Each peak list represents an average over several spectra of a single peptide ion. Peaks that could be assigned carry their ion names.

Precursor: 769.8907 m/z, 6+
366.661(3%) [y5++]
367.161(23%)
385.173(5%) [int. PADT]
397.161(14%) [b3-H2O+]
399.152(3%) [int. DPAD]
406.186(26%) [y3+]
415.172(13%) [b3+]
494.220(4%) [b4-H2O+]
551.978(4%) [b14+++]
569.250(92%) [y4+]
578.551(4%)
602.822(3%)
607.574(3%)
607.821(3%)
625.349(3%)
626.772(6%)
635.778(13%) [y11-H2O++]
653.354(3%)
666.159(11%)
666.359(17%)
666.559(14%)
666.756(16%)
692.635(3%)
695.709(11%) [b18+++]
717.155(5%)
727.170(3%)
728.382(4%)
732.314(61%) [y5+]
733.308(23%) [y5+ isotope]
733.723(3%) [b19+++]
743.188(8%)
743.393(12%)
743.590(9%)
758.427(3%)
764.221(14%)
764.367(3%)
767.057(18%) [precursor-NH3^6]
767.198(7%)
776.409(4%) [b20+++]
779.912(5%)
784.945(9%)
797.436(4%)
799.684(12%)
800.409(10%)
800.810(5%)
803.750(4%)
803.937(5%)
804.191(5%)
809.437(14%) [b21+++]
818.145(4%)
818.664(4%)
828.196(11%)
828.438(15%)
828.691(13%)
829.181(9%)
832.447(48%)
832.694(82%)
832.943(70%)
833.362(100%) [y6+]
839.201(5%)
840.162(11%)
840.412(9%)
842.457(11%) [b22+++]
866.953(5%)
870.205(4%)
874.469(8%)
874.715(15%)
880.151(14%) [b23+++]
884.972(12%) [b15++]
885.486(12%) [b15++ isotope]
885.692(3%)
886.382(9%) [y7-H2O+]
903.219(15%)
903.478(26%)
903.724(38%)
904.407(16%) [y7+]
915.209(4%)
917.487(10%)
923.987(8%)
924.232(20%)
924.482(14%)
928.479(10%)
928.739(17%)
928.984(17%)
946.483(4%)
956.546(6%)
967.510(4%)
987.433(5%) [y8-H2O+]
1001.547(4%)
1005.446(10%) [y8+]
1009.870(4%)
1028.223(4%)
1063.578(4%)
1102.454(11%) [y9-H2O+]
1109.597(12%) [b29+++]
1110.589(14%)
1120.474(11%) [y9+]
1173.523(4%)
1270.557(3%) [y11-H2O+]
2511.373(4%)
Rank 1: HYNPSLKDRLTISKDTSKNQVVLKVTNMDPADTATYYC(cam)AR (0.90)
PTMs: carbamidomethylation on C38
Elemental formula: C199H321N57O65S2
Bond coverage: 17 of 39

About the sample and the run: Ion dissociation was performed by HCD.